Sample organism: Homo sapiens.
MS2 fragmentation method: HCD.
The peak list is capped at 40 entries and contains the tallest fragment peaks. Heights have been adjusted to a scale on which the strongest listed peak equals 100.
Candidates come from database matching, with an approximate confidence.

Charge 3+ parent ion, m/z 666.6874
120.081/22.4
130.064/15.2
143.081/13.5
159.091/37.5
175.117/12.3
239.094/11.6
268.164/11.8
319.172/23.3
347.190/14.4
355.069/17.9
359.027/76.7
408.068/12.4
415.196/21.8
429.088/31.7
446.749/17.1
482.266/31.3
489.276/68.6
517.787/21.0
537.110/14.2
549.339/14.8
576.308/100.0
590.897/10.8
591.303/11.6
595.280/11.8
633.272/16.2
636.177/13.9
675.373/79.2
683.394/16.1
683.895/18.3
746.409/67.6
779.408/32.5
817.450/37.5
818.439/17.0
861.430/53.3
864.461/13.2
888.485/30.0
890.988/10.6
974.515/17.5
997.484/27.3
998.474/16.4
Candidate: SMPGLM(+15.99)PPGLLAAAVSGLGSR
Confidence: leaning
Not ruled out: SM(+15.99)PGLMPPGLLAAAVSGLGSR (doubtful)
Localization is not certain.
Protein's organism: Homo sapiens
Measured neutral mass: 1997.040 Da
Fragment ions for the leading candidate:
ion	m/z
internal-AA	143.08
y1	175.12
internal-PGL	268.16
y3	319.17
internal-PGLM(+15.99)	415.20
y5	489.28
internal-PPGLLA	549.34
y6	576.31
b6	633.27
y7	675.37
y15^2	683.39
y15^2 M+1	683.90
y8	746.41
y9	817.45
y10	888.49
b10	997.48